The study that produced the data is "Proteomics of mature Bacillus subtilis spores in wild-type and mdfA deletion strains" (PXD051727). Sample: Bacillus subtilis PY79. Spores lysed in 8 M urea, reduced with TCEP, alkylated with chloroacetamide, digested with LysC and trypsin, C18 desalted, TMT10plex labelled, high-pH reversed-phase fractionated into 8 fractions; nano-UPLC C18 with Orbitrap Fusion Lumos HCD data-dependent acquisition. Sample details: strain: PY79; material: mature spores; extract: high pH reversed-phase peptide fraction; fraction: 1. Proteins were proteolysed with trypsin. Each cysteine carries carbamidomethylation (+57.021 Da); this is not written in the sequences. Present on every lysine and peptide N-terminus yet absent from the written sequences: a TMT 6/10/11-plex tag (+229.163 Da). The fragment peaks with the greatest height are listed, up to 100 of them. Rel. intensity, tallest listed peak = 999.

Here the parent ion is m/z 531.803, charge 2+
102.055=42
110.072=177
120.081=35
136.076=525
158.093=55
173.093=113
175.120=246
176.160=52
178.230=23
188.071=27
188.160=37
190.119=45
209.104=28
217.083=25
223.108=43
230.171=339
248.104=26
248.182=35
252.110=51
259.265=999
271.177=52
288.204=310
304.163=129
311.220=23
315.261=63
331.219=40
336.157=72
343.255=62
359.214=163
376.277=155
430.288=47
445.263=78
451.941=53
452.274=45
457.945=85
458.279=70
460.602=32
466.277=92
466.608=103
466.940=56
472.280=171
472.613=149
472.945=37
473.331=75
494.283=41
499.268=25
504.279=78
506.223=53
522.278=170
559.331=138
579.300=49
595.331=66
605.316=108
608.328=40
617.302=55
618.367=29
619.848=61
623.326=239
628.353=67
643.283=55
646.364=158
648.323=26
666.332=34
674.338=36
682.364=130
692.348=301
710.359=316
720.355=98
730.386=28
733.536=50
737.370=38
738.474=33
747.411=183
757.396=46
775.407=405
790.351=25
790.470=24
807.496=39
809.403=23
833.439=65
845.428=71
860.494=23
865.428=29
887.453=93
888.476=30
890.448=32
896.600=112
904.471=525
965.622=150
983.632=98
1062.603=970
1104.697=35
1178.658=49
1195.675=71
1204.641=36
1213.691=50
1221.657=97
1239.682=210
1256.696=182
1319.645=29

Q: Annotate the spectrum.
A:
mz,ion
175.120,y1
288.204,y2
504.279,y4
720.355,y6
343.255,b1
430.288,b2
559.331,b3
646.364,b4
775.407,b5
158.093,y1-NH3
271.177,y2-NH3
628.353,b4-H2O
757.396,b5-H2O
315.261,a1
618.367,a4
747.411,a5
1062.603,precursor
102.055,E immonium
230.171,tag ion

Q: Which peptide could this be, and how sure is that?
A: LSESEIR
Probability: 0.98
Lower-ranked matches: nothing close

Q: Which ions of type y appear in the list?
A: y1, y2, y4 and y6.

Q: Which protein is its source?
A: Bifunctional ligase/repressor BirA (birA, P0CI75), residues 68 to 74.

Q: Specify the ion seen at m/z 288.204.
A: The peak at m/z 288.204 is the ion y2, which here means the last 2 residues (IR), charge 1+.

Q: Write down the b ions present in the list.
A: b1, b2, b3, b4 and b5.